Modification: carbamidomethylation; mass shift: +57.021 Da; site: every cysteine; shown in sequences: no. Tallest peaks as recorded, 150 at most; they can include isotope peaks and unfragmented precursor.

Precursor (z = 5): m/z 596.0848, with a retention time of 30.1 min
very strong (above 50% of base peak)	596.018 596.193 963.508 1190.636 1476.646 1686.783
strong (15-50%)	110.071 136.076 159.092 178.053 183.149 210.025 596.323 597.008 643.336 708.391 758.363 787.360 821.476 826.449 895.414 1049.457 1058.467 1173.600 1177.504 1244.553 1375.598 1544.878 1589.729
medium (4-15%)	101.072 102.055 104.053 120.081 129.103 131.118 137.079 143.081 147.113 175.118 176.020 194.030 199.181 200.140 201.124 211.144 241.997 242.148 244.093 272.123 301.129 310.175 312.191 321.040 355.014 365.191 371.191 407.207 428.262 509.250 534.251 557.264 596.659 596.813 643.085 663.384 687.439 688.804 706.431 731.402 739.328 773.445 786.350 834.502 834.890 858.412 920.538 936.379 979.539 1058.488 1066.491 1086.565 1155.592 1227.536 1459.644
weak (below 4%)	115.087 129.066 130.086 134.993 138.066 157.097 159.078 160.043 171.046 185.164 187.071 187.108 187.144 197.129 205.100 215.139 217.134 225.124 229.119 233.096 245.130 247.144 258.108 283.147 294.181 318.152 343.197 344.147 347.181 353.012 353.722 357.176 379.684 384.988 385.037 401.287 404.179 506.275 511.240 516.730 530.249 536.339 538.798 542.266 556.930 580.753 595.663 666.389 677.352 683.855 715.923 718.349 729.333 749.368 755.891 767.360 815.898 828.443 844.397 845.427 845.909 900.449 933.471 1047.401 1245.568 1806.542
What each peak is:
| m/z | ion |
|---|---|
| 175.118 | y(1) +R |
| 407.207 | y(3) +MT |
| 506.275 | y(4) +V |
| 643.336 | y(5) +H |
| 758.363 | y(6) +D |
| 379.684 | y(6)++ |
| 895.414 | y(7) +H |
| 1058.488 | y(8) +Y |
| 1244.553 | y(9) +W |
| 1375.598 | y(10) +M |
| 1476.646 | y(11) +T |
| 1589.729 | y(12) +L |
| 1686.783 | y(13) +P |
| 900.449 | y(14)++ +L |
| 242.148 | b(2) +IQ |
| 542.266 | b(4) +YH |
| 1049.457 | b(8) |
| 1177.504 | b(9) +Q |
| 245.130 | y(4)-NH3++ |
| 1227.536 | y(9)-NH3 |
| 1459.644 | y(11)-NH3 |
| 786.350 | y(12)-H2O++ |
| 834.890 | y(13)-H2O++ |
| 225.124 | b(2)-NH3 |
| 516.730 | b(8)-NH3++ |
| 580.753 | b(9)-NH3++ |
| 858.412 | b(14)-NH3++ |
| 294.181 | int PLT-H2O |
| 312.191 | int PLT |
| 371.191 | int EQL |
| 101.072 | immonium Q |
| 102.055 | immonium E |
| 104.053 | immonium M |
| 110.071 | immonium H |
| 136.076 | immonium Y |
| 159.092 | immonium W |
| 137.079 | immonium Y iso1 |
Matches:
* IQYHYTNEQLPLTMWYHDHVMTR, probability 0.99
Modifications: none; Molecular formula: C135H194N36O37S2; Cleavages seen: 16 of 22; Organism: Acanthamoeba castellanii; Stretches of unproven order: I1-Q2, Y3-H4, Y5-E8, M21-T22

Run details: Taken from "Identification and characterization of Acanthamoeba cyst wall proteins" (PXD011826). Source species: Acanthamoeba castellanii str. Neff. The sample: strain: Neff; material: purified mature cyst walls. Digested with trypsin.